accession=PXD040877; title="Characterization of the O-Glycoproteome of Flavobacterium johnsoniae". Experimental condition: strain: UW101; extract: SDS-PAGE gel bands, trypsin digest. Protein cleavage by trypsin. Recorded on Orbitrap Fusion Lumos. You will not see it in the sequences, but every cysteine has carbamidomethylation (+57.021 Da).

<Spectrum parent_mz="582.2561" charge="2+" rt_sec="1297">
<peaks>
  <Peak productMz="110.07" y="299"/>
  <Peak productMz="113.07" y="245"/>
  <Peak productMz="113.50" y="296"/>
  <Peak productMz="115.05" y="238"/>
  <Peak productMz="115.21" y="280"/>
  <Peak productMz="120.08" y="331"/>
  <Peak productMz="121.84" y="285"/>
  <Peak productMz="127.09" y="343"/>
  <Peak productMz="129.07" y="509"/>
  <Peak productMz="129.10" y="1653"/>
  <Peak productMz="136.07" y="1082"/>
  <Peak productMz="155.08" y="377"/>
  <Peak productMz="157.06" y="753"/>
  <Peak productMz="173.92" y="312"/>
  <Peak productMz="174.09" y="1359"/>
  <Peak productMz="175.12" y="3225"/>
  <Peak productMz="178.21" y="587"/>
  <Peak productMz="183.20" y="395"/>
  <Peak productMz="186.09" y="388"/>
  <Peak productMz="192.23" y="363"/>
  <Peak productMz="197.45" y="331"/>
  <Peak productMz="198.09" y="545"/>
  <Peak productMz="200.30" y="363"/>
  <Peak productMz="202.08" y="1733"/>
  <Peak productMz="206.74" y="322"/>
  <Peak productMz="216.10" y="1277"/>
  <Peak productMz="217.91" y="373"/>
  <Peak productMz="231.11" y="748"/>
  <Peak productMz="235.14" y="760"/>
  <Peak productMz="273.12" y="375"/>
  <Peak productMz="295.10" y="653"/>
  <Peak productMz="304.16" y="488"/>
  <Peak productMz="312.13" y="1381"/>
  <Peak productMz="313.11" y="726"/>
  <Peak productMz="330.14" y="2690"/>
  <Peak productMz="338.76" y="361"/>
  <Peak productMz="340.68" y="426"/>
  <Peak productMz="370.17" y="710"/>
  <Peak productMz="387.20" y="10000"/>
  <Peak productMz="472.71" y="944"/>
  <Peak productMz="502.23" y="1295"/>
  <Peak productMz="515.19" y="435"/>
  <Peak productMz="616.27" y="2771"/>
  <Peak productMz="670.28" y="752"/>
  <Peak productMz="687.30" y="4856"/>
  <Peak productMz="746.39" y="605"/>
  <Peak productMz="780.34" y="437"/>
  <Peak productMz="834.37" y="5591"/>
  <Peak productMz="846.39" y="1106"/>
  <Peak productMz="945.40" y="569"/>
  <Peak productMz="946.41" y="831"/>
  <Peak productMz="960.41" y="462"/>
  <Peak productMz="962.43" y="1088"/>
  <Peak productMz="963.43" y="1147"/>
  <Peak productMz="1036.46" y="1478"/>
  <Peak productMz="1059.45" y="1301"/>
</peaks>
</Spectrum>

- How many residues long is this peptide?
  Residue count: 10.

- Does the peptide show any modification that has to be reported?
  Modifications to report: none.

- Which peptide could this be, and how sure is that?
  1) NSQFANDPDR, 99%

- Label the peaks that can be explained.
  175.12 y1, 387.20 y3, 502.23 y4, 616.27 y5, 687.30 y6, 834.37 y7, 962.43 y8, 202.08 b2, 330.14 b3, 273.12 y2-17, 370.17 y3-17, 670.28 y6-17, 945.40 y8-17, 472.71 y8-18^2, 312.13 b3-18, 313.11 b3-17, 174.09 a2, 186.09 internal-AN, 198.09 internal-SQ-18, 216.10 internal-SQ, 120.08 imm F, 963.43 y8 isotope

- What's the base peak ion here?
  m/z 387.20 represents y3, namely the last 3 residues (PDR), charge 1+.

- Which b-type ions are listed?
  b2 and b3.

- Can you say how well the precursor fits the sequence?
  That is an error of -2.3 ppm, since the calculated m/z is 582.2574.